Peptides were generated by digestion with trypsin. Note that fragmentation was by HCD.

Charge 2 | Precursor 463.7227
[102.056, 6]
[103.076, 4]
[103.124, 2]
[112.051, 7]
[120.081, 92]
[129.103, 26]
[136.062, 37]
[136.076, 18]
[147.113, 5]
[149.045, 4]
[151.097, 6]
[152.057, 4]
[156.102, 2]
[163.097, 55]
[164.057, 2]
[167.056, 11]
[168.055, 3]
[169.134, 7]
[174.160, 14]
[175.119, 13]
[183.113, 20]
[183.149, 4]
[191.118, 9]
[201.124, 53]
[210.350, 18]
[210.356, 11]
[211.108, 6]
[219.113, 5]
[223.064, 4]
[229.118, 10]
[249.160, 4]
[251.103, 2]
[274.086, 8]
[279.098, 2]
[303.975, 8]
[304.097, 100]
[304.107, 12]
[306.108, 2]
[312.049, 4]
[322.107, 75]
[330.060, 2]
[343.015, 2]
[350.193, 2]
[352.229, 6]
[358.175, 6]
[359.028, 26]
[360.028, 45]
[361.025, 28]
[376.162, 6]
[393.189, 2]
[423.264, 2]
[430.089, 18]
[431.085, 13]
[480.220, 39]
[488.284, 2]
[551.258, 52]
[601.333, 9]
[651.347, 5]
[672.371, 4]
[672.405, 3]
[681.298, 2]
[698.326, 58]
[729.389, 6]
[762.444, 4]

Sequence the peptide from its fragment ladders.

The precursor, m/z 463.7227 with charge state 2+, has neutral mass 925.431 Da.

Reading from the C-terminal end, the y series starts at water plus a proton (19.018):
y1 175.119: +156.101 = R
y 393.189: +218.070 = a gap (could be A + M(+15.99), or M + S, in either order)
y 480.220: +87.031 = S
y 551.258: +71.038 = A
y 698.326: +147.068 = F
Beyond the last y ion, up to the whole peptide (MH+): 228.11 = a gap (could be D + L/I, or E + V, or M + P, in either order)

From these steps alone: [gap 228.11]FAS[gap 218.070]R.

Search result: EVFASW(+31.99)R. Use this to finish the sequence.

Gap 228.11 -> EV (228.111)
Gap 218.070 -> W(+31.99) (218.069)
Its calculated mass is 925.429 Da, and the precursor gives 925.431.

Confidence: 0.90
Peak assignments: 175.119 y1; 393.189 y2; 480.220 y3; 551.258 y4; 698.326 y5; 229.118 b2; 376.162 y2-17; 681.298 y5-17; 211.108 b2-18; 358.175 b3-18; 102.056 a1; 201.124 a2; 120.081 immonium F